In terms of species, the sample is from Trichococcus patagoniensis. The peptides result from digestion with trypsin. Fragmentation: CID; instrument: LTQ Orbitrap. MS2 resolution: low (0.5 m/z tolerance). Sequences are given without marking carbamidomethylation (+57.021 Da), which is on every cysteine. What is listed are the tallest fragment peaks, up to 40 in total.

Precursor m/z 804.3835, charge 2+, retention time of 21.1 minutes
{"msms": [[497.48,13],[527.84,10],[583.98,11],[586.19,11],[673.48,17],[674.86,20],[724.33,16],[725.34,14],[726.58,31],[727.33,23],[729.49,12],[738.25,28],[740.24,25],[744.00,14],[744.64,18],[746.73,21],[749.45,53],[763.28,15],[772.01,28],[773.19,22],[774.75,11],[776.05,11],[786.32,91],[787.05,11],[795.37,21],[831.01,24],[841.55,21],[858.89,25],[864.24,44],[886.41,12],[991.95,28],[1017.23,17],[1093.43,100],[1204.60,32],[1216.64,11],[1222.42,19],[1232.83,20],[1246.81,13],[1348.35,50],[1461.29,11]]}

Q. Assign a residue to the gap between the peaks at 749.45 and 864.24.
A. The observed gap, 114.79, agrees with the residue mass of aspartate (D), 115.03.

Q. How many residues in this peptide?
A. Its length is 14 residues.

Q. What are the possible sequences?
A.
#1 GTNLETQDPNYDIK - high, 99%

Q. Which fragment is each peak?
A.
y6	749.45
y7	864.24
y9	1093.43
y10	1222.42
y13++	776.05
b12	1348.35
parent-H2O++	795.37